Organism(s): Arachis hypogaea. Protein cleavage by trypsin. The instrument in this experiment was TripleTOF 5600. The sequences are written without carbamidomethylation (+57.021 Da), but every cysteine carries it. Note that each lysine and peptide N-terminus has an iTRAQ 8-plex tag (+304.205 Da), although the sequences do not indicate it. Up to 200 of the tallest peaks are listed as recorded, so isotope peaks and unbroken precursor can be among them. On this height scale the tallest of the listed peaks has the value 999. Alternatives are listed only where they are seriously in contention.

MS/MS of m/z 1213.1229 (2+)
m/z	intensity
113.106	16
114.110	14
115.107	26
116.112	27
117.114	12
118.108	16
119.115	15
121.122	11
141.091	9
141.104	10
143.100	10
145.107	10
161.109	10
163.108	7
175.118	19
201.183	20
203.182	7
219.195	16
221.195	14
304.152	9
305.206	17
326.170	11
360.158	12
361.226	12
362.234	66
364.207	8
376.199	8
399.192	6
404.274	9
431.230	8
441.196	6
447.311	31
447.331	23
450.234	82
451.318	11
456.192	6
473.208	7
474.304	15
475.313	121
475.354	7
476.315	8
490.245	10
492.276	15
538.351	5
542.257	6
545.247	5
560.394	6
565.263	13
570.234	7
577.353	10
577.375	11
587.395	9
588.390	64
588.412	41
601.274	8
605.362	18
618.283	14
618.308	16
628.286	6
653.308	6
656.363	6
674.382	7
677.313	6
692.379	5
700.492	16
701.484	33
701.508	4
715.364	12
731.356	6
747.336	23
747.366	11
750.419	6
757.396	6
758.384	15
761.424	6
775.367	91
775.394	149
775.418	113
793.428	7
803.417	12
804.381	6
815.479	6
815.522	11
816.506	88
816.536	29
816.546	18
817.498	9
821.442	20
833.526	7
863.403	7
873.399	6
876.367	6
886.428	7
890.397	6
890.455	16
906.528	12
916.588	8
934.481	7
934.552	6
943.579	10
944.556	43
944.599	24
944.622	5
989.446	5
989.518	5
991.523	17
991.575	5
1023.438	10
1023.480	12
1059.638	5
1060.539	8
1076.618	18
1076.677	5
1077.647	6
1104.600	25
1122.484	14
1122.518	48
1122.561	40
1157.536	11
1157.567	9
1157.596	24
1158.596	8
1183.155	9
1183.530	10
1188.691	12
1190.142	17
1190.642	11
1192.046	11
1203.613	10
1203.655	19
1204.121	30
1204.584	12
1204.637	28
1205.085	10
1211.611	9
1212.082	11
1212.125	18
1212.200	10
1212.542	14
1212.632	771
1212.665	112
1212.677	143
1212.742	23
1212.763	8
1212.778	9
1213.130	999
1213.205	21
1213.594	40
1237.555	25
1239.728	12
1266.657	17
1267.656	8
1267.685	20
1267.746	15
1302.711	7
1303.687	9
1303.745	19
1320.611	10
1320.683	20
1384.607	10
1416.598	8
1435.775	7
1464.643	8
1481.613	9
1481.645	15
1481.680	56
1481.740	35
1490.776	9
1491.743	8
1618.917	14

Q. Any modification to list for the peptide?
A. No, nothing to report.

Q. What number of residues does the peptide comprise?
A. 18 residues in total.

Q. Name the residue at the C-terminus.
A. Arginine (R).

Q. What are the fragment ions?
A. 175.118 = y1+, 376.199 = y3+, 490.245 = y4+, 618.283 = y5+, 747.336 = y6+, 876.367 = y7+, 1023.438 = y8+, 1122.518 = y9+, 1237.555 = y10+, 1384.607 = y11+, 1481.680 = y12+, 362.234 = b1+, 475.313 = b2+, 588.412 = b3+, 701.484 = b4+, 816.506 = b5+, 944.556 = b6+, 1188.691 = b8+, 1303.745 = b9+, 473.208 = y4-NH3+, 601.274 = y5-NH3+, 1464.643 = y12-NH3+, 1023.480 = y17-H2O++, 447.331 = a2+, 1204.121 = prec-H2O++, 1204.584 = prec-NH3++, 360.158 = PFD internal, 113.106 = tag reporter, 114.110 = tag reporter, 115.107 = tag reporter, 116.112 = tag reporter, 117.114 = tag reporter, 118.108 = tag reporter, 119.115 = tag reporter, 121.122 = tag reporter, 476.315 = b2+ 13C, 1205.085 = prec-NH3++ 13C

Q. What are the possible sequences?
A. GIIIDQPFDVFEEQNSNR
How sure: near certain

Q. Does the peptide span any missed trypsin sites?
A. No.

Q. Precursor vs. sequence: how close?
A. Theory gives m/z 1213.1187; the error is then +3.5 ppm.

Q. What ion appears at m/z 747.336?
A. The peak at m/z 747.336 is y6+: the last 6 residues (EQNSNR), charge 1+.

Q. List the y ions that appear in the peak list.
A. y1, y3, y4, y5, y6, y7, y8, y9, y10, y11 and y12.